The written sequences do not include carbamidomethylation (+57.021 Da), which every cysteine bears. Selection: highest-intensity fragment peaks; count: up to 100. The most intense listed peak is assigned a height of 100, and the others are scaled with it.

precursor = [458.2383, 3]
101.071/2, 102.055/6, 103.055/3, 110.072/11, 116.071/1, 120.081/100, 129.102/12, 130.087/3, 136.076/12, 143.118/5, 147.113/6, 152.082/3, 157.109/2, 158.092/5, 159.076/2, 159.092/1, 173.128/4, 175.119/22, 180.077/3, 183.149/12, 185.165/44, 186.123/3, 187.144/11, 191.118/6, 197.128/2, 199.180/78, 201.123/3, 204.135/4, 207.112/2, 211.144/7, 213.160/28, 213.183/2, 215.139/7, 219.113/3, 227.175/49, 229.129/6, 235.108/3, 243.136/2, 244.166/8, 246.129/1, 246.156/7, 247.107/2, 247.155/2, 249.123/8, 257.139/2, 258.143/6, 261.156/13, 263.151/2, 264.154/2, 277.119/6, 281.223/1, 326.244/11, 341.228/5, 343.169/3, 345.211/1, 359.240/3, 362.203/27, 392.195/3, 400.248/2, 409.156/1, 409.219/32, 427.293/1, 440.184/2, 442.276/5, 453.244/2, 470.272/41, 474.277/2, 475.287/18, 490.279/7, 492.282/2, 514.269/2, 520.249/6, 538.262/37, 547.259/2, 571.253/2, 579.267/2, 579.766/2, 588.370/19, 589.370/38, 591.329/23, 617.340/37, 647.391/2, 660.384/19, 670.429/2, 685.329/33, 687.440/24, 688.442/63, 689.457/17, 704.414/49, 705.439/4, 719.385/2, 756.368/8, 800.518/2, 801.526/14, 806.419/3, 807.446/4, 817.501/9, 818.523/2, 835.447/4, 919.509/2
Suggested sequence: RIAEFAFEYAR
Confidence in the match: 0.99
PTMs: none
Molecular formula: C64H93N17O17
Calculated monoisotopic mass: 1371.6935 Da
Error: -0.3 ppm
Bond coverage: 8 of 10
From protein: Isocitrate dehydrogenase [NAD] subunit alpha, mitochondrial (Idh3a, Q9D6R2)
Position in protein: 178-188
Organism: Mus musculus
Measured neutral mass: 1371.693 Da
Labelled peaks:
  175.119 y1
  246.156 y2
  409.219 y3
  538.262 y4
  685.329 y5
  343.169 y5++
  756.368 y6
  341.228 b3
  470.272 b4
  617.340 b5
  835.447 b7
  157.109 y1-H2O
  158.092 y1-NH3
  229.129 y2-NH3
  392.195 y3-NH3
  520.249 y4-H2O
  453.244 b4-NH3
  442.276 a4
  807.446 a7
  440.184 internal FEY
  102.055 imm. E
  120.081 imm. F
  136.076 imm. Y
Probably mixed in: VLLTMIAR, 2+, precursor 458.79. Ions: b2 213.160, b3 326.244, y3 359.240, b4 427.293, y4 490.279, y5 591.329, y6 704.414, y7 817.501

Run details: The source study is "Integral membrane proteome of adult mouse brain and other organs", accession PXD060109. The sample under study is from Mus musculus. Conditions of this sample: genotype: wild type; material: skeletal muscle; extract: integral membrane fraction (carbonate-extracted); time: adult. Digestion: trypsin.